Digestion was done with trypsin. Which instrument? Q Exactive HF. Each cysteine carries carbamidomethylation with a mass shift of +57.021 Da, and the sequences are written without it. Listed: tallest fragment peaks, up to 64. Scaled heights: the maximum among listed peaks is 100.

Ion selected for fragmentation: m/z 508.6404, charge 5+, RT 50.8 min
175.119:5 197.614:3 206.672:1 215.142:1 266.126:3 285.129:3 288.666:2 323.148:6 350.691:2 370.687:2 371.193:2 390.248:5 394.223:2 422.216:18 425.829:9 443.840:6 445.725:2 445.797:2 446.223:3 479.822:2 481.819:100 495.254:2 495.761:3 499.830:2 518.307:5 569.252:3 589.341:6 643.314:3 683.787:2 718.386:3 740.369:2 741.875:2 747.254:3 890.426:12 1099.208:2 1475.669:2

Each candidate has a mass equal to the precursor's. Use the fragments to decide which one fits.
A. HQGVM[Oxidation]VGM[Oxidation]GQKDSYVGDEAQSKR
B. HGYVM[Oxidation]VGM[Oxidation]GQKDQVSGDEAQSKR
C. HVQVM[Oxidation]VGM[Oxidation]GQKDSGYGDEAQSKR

Choice A, HQGVM[Oxidation]VGM[Oxidation]GQKDSYVGDEAQSKR. How many b and y ions match? 14 for A, 7 for B and 7 for C.

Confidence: very strong
Annotation: 175.12 is y1, 390.25 is y3, 518.31 is y4, 589.34 is y5, 718.39 is y6, 890.43 is y8, 445.73 is y8^2+, 495.25 is y9^2+, 741.88 is y13^2+, 266.13 is b2, 323.15 is b3, 422.22 is b4, 569.25 is b5, 285.13 is b5^2+, 350.69 is y6-H2O^2+, 394.22 is a4, 495.76 is y9^2+ iso1